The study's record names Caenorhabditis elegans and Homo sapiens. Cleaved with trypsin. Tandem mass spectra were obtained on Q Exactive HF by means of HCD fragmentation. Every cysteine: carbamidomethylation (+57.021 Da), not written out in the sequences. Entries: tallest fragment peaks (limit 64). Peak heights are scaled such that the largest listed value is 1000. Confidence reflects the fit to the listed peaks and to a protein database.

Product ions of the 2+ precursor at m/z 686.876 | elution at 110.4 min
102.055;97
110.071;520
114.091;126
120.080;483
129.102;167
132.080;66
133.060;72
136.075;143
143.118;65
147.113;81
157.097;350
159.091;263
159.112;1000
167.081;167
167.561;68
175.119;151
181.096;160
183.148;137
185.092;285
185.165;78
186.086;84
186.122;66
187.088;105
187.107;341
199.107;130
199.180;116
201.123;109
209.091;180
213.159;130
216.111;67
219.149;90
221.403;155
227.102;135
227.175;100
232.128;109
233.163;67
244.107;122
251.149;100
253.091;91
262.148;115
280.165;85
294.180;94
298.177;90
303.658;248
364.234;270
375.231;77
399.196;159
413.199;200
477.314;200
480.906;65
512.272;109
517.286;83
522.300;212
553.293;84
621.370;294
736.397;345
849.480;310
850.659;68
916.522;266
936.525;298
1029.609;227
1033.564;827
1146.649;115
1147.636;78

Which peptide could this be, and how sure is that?
EPLPSLDVFLSR (99%)

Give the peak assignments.
a1: 102.055
immonium F: 120.080
y1: 175.119
a2: 199.107
b2-H2O: 209.091
b2: 227.102
y2: 262.148
LPS-H2O internal: 280.165
LPS internal: 298.177
y3: 375.231
PSLD internal: 413.199
PSLDV internal: 512.272
y9^2: 517.286
y4: 522.300
y5: 621.370
y6: 736.397
y7: 849.480
y9: 1033.564
y10: 1146.649

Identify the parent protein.
Splicing factor ESS-2 homolog (ESS2, Q96DF8, Homo sapiens), residues 143 to 154.

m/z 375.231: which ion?
You are looking at y3 at m/z 375.231, which corresponds to the last 3 residues (LSR), charge 1+.

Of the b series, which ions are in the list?
b2.